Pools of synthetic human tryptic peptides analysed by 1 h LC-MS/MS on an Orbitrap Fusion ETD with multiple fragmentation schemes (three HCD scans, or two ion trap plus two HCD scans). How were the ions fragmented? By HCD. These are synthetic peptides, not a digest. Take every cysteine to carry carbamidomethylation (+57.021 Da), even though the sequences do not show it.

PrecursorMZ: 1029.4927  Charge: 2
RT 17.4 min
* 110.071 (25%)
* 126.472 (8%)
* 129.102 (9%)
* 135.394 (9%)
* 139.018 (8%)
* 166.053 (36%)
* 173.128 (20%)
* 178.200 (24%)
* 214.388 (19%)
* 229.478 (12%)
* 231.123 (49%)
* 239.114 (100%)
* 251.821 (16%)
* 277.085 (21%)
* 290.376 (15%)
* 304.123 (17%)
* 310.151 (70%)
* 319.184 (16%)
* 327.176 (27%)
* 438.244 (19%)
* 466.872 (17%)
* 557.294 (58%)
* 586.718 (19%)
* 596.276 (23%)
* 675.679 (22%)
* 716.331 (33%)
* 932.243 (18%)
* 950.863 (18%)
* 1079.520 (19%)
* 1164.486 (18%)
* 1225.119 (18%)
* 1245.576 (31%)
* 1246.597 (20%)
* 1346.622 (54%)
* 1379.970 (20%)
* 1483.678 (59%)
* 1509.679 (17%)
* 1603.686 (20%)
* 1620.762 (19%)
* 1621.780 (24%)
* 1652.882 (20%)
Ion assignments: 110.071 imm H, 239.114 b2, 310.151 b3, 438.244 b4, 557.294 b5-H2O, 716.331 y5, 1245.576 y10, 1346.622 y11, 1483.678 y12
Peptide matches:
* THAKHHTSEAIESYYQR (90%)
Modifications: none
Molecular formula: C89H132N28O29
Mass error: -0.3 ppm
Matched intensity: 42%
Backbone bonds with an ion: 7 of 16
Order taken from the database: T1-H2, S8-E12, S13-R17